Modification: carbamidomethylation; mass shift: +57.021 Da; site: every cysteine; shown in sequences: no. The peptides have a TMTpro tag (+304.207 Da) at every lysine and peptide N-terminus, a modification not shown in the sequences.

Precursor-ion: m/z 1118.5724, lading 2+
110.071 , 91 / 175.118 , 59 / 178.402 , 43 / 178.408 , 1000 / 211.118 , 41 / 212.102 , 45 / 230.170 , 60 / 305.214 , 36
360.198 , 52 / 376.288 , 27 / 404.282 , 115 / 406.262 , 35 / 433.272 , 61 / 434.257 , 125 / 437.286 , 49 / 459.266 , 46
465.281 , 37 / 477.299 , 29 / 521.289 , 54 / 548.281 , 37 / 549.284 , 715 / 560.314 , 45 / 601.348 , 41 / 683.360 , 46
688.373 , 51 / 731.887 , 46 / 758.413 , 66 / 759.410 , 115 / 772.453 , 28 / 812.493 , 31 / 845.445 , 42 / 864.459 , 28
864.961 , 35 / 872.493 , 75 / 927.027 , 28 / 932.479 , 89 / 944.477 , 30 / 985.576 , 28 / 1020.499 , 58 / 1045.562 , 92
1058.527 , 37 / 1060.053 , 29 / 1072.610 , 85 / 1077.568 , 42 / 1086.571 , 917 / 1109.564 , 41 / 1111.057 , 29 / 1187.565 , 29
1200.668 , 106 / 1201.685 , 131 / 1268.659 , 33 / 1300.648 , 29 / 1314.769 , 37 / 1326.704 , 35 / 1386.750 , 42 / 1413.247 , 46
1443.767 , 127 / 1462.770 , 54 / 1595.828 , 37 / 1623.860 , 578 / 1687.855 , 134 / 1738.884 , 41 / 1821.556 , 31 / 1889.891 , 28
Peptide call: EDPM[Oxidation]GWQSLLAQTVANR (confident, 99%)
Molecular formula: C90[13C]7H155N25[15N]2O31S; Theoretical neutral mass: 2235.1279 Da; Bonds covered: 14 of 16; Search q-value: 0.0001
Explained peaks: 175.118 is y1 | 305.214 is tag ion | 360.198 is y3 | 406.262 is a1 | 434.257 is b1 | 459.266 is y4 | 521.289 is a2 | 549.284 is b2 | 560.314 is y5 | 688.373 is y6 | 759.410 is y7 | 872.493 is y8 | 985.576 is y9 | 1072.610 is y10 | 1086.571 is precursor-CH4SO^2+ | 1109.564 is precursor-H2O^2+ | 1187.565 is b8-CH4SO | 1200.668 is y11 | 1300.648 is b9-CH4SO | 1386.750 is y12 | 1443.767 is y13 | 1623.860 is y15-CH4SO | 1687.855 is y15 | 1738.884 is y16-CH4SO

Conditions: The sample was obtained from Homo sapiens. Digestion protease: trypsin. MS instrument: Orbitrap Fusion Lumos | fragmentation: HCD.